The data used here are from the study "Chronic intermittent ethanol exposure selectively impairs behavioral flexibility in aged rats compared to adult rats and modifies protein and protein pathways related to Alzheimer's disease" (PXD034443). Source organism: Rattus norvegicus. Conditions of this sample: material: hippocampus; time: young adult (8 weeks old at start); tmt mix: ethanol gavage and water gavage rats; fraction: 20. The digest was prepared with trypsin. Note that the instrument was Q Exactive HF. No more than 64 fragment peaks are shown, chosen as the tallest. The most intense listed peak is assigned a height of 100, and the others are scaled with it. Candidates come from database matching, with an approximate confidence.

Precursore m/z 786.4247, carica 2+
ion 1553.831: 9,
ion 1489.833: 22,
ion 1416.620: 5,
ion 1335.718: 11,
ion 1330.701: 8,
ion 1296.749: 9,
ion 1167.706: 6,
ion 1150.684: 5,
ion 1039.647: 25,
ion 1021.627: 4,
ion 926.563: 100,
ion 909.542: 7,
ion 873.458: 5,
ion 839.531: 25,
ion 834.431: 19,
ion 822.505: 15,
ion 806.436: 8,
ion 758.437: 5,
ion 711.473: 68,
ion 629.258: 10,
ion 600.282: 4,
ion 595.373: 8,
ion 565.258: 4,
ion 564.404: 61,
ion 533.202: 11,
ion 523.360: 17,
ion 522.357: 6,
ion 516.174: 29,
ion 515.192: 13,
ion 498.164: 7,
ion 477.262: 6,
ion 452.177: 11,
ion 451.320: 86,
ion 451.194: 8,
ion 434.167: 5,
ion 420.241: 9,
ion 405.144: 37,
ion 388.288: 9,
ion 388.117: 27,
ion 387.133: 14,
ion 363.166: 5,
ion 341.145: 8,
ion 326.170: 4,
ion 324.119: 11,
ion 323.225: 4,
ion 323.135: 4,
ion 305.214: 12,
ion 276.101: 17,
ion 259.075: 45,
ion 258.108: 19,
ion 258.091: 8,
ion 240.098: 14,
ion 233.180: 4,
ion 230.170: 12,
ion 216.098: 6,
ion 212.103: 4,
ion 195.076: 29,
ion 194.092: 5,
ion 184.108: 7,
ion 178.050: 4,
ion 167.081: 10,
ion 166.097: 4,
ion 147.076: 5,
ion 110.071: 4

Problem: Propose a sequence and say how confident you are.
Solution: QM(+15.99)EQISQFLK(+304.21)
Confidence: near certain

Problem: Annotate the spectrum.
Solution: b2-CH4SO 212.103; internal SQ 216.098; internal EQ-H2O 240.098; b2-H2O 258.091; internal EQ 258.108; b2-NH3 259.075; b2 276.101; cleaved tag 305.214; b3-CH4SO 341.145; internal SQF 363.166; b3-H2O 387.133; b3-NH3 388.117; b3 405.144; y1 451.320; b4-H2O 515.192; b4-NH3 516.174; b4 533.202; y2 564.404; b5-NH3 629.258; y3 711.473; y4-NH3 822.505; y4 839.531; y5-NH3 909.542; y5 926.563; y6-H2O 1021.627; y6 1039.647; y7-NH3 1150.684; y7 1167.706; y8 1296.749

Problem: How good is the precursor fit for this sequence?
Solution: Calculation gives m/z 786.4248, hence an error of -0.1 ppm.

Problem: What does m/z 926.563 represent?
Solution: The ion y5 gives the peak at m/z 926.563; it corresponds to the last 5 residues (SQFLK), charge 1+.

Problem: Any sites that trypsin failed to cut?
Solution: Zero.